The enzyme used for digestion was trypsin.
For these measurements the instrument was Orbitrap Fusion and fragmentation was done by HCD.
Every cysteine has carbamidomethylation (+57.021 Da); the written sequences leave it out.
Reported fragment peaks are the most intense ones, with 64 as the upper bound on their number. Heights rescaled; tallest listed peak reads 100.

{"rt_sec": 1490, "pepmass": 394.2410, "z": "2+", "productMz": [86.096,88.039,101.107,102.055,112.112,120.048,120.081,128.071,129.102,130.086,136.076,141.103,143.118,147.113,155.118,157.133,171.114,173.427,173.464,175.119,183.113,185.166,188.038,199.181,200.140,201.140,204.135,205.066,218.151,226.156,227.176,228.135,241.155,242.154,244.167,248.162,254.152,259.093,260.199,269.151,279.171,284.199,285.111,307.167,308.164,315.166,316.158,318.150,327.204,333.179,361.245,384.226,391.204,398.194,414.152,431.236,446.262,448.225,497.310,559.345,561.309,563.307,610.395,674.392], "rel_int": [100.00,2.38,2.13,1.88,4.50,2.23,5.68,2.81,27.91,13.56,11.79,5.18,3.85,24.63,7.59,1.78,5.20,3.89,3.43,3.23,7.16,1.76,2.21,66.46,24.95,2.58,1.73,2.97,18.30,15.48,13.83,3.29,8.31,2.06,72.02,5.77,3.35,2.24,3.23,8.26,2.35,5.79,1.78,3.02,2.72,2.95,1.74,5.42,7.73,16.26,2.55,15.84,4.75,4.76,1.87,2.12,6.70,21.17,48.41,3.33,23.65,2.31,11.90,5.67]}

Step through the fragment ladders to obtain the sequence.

The 2+ precursor ion, m/z 394.2410, has neutral mass 786.467 Da.

The y ions, taken from the C-terminus, build up from water plus a proton (19.018):
y1 147.113: +128.095 = K
y2 244.167: +97.054 = P
y3 391.204: +147.037 = M(+15.99)
y4 448.225: +57.021 = G
y5 561.309: +113.084 = L/I
y6 674.392: +113.083 = L/I
Interval from the last y ion to the full peptide (MH+): 113.08 = L/I

LLIGM[+15.9949]PK, calculated mass 786.467 Da, is the peptide that was matched. Caveat: nothing in these steps tells L from I.

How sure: 0.99
Peak assignments: 86.096 [L/I immonium], 101.107 [K immonium], 129.102 [y1-H2O], 130.086 [y1-NH3], 143.118 [int(IG-CO)], 147.113 [y1], 171.114 [int(IG)], 199.181 [a2], 205.066 [int(GM[+15.9949])], 226.156 [y2-H2O], 227.176 [b2], 244.167 [y2], 284.199 [int(LIG)], 318.150 [int(IGM[+15.9949])], 327.204 [y3-CH4SO], 384.226 [y4-CH4SO], 391.204 [y3], 431.236 [int(LIGM[+15.9949])], 448.225 [y4], 497.310 [y5-CH4SO], 561.309 [y5], 610.395 [y6-CH4SO], 674.392 [y6]